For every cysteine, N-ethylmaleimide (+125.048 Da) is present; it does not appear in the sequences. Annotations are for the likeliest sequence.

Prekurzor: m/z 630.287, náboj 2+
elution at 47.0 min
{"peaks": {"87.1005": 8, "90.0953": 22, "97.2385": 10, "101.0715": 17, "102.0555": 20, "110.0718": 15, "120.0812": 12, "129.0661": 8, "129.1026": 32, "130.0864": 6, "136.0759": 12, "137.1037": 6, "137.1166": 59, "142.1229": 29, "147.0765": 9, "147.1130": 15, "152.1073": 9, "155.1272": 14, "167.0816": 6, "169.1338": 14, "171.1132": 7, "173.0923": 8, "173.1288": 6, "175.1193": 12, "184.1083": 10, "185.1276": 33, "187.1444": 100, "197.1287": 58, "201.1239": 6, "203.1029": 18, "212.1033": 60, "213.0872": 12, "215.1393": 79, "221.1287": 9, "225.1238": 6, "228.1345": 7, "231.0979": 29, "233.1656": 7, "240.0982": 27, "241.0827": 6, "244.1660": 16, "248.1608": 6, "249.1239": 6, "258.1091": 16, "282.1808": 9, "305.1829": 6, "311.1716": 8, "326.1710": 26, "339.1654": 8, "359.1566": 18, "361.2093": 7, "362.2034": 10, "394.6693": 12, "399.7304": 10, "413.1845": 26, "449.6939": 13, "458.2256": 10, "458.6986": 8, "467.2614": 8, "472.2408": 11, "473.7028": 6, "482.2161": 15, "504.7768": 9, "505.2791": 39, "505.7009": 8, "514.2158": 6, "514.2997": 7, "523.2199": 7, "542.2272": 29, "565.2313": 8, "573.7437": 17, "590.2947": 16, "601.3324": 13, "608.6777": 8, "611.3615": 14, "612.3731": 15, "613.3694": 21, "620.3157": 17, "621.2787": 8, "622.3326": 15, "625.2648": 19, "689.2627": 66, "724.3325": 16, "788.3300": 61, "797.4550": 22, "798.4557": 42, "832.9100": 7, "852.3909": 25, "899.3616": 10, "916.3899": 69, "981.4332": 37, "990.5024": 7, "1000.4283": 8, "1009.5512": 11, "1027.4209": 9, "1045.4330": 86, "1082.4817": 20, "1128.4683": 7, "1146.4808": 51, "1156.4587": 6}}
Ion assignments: 101.0715 = Q immonium | 102.0555 = E immonium | 185.1276 = y1 | 187.1444 = a2 | 197.1287 = b2-H2O | 203.1029 = internal TE-CO | 213.0872 = internal TE-H2O | 215.1393 = b2 | 228.1345 = internal QV | 231.0979 = internal TE | 240.0982 = internal EQ-H2O | 258.1091 = internal EQ | 326.1710 = b3-H2O | 359.1566 = internal TEQ | 394.6693 = y5^2+ | 413.1845 = y2 | 449.6939 = y6-H2O^2+ | 458.2256 = internal TEQV | 458.6986 = y6^2+ | 472.2408 = b4 | 514.2158 = y7-H2O^2+ | 523.2199 = y7^2+ | 542.2272 = y3 | 565.2313 = y8-NH3^2+ | 573.7437 = y8^2+ | 621.2787 = precursor-H2O^2+ | 625.2648 = y4-CH4SO | 689.2627 = y4 | 724.3325 = y5-CH4SO | 788.3300 = y5 | 852.3909 = y6-CH4SO | 899.3616 = y6-NH3 | 916.3899 = y6 | 981.4332 = y7-CH4SO | 1027.4209 = y7-H2O | 1045.4330 = y7 | 1082.4817 = y8-CH4SO | 1128.4683 = y8-H2O | 1146.4808 = y8
Proposed sequence: ITEQVM[Oxidation]ECR[Label:13C(6)15N(4)] (99%)
Modified residues: oxidation on M6 and a heavy SILAC label on R9; Formula: C44[13C]6H84N10[15N]4O19S2; Share of listed intensity explained: 57%; Bonds covered: 8 of 8; Source protein: Protein sly1 homolog (Slh, Q24179); Position in protein: 536-544; Neutral mass: 1258.559 Da; Order taken from the database: none

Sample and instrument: The sample originates from Drosophila melanogaster. Sample details: strain: S2R+; material: cells; silac mix: Hakai knockdown (heavy) vs lacZ control knockdown (light), forward. Proteins were subjected to digestion with trypsin. MS2 spectra: HCD, acquired on Q Exactive Plus.